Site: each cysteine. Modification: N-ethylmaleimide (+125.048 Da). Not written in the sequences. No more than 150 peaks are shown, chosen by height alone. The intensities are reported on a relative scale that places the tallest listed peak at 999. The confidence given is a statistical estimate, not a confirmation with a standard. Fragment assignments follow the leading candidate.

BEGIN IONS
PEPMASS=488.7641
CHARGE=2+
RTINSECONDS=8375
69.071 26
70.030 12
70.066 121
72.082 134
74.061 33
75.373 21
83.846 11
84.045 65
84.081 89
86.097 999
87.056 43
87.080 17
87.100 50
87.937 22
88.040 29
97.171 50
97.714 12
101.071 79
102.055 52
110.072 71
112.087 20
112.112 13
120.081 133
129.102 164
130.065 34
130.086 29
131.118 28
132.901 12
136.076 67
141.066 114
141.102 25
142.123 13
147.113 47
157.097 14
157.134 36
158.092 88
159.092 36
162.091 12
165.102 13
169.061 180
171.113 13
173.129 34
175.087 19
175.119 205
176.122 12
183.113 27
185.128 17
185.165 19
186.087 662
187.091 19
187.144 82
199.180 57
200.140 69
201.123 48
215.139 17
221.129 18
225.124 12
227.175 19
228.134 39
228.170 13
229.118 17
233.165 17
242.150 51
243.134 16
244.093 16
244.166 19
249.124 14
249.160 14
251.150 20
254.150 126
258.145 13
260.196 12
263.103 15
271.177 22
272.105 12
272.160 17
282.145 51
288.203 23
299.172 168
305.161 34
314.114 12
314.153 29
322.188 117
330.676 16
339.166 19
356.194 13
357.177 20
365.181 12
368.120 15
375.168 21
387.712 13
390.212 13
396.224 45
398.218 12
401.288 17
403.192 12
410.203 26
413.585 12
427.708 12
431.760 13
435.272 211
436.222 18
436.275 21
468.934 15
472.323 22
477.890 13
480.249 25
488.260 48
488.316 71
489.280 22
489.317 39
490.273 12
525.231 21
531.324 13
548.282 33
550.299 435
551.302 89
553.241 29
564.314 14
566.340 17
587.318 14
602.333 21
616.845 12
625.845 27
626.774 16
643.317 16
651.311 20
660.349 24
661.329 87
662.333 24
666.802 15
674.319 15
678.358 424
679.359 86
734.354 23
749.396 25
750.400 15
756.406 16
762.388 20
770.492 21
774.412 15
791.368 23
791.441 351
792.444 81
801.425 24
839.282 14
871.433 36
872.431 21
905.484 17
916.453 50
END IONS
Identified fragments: imm. L/I 86.097, b(2) 186.087, y(4) 550.299, y(5) 678.358, y(6) 791.441, y(3) 435.272, y(1) 175.119, b(2)-17 169.061, b(3) 299.172, imm. F 120.081, y(2) 322.188, y(4)+i 551.302, a(2) 158.092, y(5)-17 661.329, y(5)+i 679.359, y(6)+i 792.444, imm. Q 101.071, int(NL-28) 200.140, imm. Q-17 84.045, int(LQ) 242.150, b(3)-17 282.145, imm. L/I+i 87.100, int(DL-28) 201.123, y(6)^2 396.224, imm. N 87.056, int(NL) 228.134, y(2)-17 305.161, imm. D 88.040, b(4)-17 410.203, parent-17^2 480.249, y(5)-18 660.349, y(5)-17+i 662.333, a(3) 271.177, y(3)+i 436.275, b(5)-17 525.231, int(LQD) 357.177, imm. R-17 112.087, b(2)+i 187.091, y(7) 905.484, int(DL) 229.118, y(5)-18^2 330.676, int(QD) 244.093, y(6)-17 774.412, int(NLQ) 356.194, y(6)-17^2 387.712, y(1)+i 176.122
What it could be:
- ANLQDLFR [high, 99%]
Modified residues: none
Monoisotopic mass: 975.5138 Da
Mass error: -0.1 ppm
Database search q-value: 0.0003
Measured neutral mass: 975.514 Da
Residues the ladder does not order: none

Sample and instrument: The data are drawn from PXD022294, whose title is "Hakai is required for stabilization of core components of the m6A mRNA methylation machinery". The sample was obtained from Drosophila melanogaster. Sample details: strain: S2R+; material: cells; genotype: control knockdown (lacZ dsRNA). Proteolytic enzyme: trypsin. Measured on Q Exactive Plus (HCD).